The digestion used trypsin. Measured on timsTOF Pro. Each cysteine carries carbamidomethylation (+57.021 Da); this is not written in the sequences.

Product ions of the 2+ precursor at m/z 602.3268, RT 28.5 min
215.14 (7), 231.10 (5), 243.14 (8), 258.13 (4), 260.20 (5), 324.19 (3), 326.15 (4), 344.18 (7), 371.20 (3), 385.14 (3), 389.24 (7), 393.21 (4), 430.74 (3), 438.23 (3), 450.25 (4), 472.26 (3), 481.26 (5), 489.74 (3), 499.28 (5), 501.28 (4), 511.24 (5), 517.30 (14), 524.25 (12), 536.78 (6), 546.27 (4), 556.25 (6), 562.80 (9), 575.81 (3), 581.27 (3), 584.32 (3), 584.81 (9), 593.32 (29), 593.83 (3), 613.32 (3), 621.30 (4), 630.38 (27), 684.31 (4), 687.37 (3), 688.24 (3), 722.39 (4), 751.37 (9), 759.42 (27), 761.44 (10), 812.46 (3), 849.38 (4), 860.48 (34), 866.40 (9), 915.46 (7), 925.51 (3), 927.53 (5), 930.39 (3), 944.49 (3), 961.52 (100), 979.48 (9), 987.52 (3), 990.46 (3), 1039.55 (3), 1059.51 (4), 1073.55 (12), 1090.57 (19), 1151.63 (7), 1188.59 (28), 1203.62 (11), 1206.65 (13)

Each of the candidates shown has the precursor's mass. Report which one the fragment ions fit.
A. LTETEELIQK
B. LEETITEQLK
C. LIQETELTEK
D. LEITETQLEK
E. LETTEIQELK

(E)

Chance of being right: 0.99
Annotated peaks: y2 at 260.20 | y3 at 389.24 | y4 at 517.30 | y5 at 630.38 | y6 at 759.42 | y7 at 860.48 | y7++ at 430.74 | y8 at 961.52 | y8++ at 481.26 | y9 at 1090.57 | b2 at 243.14 | b3 at 344.18 | y4-H2O at 499.28 | y8-NH3 at 944.49 | y8-H2O++ at 472.26 | y9-NH3 at 1073.55 | y9-H2O++ at 536.78 | b5-H2O at 556.25 | a2 at 215.14 | precursor-H2O++ at 593.32 | ET internal at 231.10